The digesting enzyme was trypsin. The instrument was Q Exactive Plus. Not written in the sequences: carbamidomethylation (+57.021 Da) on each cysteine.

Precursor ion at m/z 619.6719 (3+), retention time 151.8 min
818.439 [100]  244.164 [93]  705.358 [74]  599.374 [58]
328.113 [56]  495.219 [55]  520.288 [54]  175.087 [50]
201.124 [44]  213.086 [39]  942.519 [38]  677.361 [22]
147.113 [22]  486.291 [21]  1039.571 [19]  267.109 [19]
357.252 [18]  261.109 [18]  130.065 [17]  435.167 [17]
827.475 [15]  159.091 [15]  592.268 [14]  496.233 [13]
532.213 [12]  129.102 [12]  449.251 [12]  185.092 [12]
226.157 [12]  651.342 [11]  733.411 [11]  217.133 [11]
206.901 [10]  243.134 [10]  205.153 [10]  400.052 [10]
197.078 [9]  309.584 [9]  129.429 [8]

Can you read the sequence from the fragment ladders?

The precursor ion (m/z 619.6719, charge 3+) has a neutral mass of 1855.994 Da.

Start at 19.018 (water plus a proton) and follow the y series from the C-terminus:
y1 147.113: +128.095 = K
y2 244.164: +97.051 = P
y3 357.252: +113.088 = L/I
y4 486.291: +129.039 = E
y5 599.374: +113.083 = L/I
y7 827.475: +228.101 = tentatively D + L/I, or E + V, or M + P, or N + N, order unknown
y8 942.519: +115.044 = D
y9 1039.571: +97.052 = P
Step from the last y ion to MH+: 817.43 = a gap, left open

From the N-terminus, the b series, with one proton (1.007) as its origin:
b 495.219: +494.212 = a gap, left open
b 592.268: +97.049 = P
b 705.358: +113.090 = L/I
b 818.439: +113.081 = L/I

Combined: [494.212 Da]PLLPD[228.101 Da]LELPK. These steps give only the mass of each gap. I and L are not distinguished.

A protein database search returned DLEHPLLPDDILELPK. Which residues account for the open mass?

494.212: DLEH, 494.213 by calculation
228.101: DI, 228.111 by calculation
Peptide mass: 1855.993 Da (calculated).

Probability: 0.99
Peak assignments:
818.44: b7
244.16: y2
705.36: b6
599.37: y5
328.11: PDD internal
495.22: b4
520.29: y9++
201.12: a2
213.09: PD internal
942.52: y8
677.36: b12-H2O++
147.11: y1
486.29: y4
1039.57: y9
267.11: EH internal
357.25: y3
827.48: y7
592.27: b5
129.10: y1-H2O
449.25: b8-H2O++
185.09: PD-CO internal
243.13: LE internal